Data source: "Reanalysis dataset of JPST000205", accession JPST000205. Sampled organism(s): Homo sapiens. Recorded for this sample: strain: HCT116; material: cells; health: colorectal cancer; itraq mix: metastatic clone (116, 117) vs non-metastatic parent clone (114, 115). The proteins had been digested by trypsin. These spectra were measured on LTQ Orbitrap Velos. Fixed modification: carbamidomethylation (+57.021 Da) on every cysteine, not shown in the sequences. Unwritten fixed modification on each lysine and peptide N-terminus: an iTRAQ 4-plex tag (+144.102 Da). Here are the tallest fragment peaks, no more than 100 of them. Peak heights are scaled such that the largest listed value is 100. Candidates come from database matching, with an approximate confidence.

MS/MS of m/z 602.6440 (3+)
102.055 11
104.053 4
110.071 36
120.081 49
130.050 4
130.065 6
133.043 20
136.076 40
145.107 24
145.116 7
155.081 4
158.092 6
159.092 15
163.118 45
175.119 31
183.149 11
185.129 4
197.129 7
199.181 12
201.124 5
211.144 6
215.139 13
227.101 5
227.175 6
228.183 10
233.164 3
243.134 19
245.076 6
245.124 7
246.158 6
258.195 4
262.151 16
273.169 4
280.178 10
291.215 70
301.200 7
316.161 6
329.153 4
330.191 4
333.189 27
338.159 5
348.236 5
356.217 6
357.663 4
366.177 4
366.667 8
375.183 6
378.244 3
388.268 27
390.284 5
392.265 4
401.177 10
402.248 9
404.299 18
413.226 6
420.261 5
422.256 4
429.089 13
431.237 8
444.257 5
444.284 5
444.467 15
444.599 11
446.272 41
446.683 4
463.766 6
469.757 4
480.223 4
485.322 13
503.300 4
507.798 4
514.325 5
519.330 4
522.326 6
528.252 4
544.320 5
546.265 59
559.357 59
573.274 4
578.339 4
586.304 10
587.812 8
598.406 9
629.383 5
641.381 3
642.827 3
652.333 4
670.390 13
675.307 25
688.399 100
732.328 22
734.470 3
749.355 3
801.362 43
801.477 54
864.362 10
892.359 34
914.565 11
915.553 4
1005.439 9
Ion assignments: 175.119 [y1], 262.151 [y2], 333.189 [y3], 446.272 [y4], 559.357 [y5], 280.178 [y5²⁺], 688.399 [y6], 801.477 [y7], 914.565 [y8], 273.169 [b2], 330.191 [b3], 431.237 [b4], 546.265 [b5], 675.307 [b6], 732.328 [b7], 892.359 [b8], 1005.439 [b9], 158.092 [y1-NH3], 245.124 [y2-NH3], 316.161 [y3-NH3], 670.390 [y6-H2O], 413.226 [b4-H2O], 528.252 [b5-H2O], 864.362 [a8], 185.129 [int(LA)], 199.181 [int(LI-CO)], 215.139 [int(IE-CO)], 227.175 [int(LI)], 243.134 [int(IE)], 245.076 [int(DE)], 356.217 [int(LIE)], 102.055 [imm. E], 133.043 [imm. C(cam)]
Rank 1: GAGTDEGCLIEILASR (confident)
Modifications: only the fixed ones; Chemical formula: C72[13C]3H128N21[15N]O27S; Precursor mass error: -0.5 ppm; Backbone bonds with an ion: 14 of 15; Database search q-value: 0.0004; Protein's organism: Homo sapiens; Measured neutral mass: 1804.910 Da